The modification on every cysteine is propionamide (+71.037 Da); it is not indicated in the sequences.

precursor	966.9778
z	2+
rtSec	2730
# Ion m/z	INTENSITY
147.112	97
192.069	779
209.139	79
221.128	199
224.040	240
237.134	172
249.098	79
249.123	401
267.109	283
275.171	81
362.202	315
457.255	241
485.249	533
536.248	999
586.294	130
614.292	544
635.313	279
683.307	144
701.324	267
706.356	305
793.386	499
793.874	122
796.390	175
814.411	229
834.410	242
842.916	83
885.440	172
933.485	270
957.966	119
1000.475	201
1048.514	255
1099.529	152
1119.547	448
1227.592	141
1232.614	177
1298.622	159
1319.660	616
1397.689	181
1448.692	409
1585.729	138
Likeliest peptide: TFVHESLADVQAVCSQK - 99%
PTMs: only the fixed ones; Error: -0.0 ppm; Matched intensity: 88%; Protein match: Ribonuclease pancreatic (RNASE1, P61823); Location: 71-87; Protein's organism: Bos taurus; Observed mass: 1931.941 Da; Peptide ends: one end was not made by the enzyme
Assigned peaks: y4 (536.248), y12 (1319.660), b5 (614.292), b4 (485.249), y14(2+) (793.386), y10 (1119.547), y13 (1448.692), b2 (249.123), y3 (362.202), y6 (706.356), internal HE (267.109), y5 (635.313), y8 (933.485), b6 (701.324), y9 (1048.514), y7 (834.410), a4 (457.255), b7 (814.411), b9 (1000.475), a2 (221.128), b13 (1397.689), y11 (1232.614), b7-18 (796.390), internal VH (237.134), b8 (885.440), b12 (1298.622), b10 (1099.529), b6-18 (683.307), b11 (1227.592), a5 (586.294), precursor-18(2+) (957.966), y1 (147.112), y15(2+) (842.916), y2 (275.171), internal VH-28 (209.139), internal HE-18 (249.098)

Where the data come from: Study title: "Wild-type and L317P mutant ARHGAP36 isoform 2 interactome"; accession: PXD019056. The sample originates from Mus musculus. The sample: strain: NIH-3T3; material: fibroblast cells; treatment: retroviral transduction of ARHGAP36-LAP; time: 24 hours after transduction; medium: DMEM with 10% calf serum; extract: LAP tandem affinity purification (anti-GFP and S-protein beads), on-bead digest. The protease used was trypsin.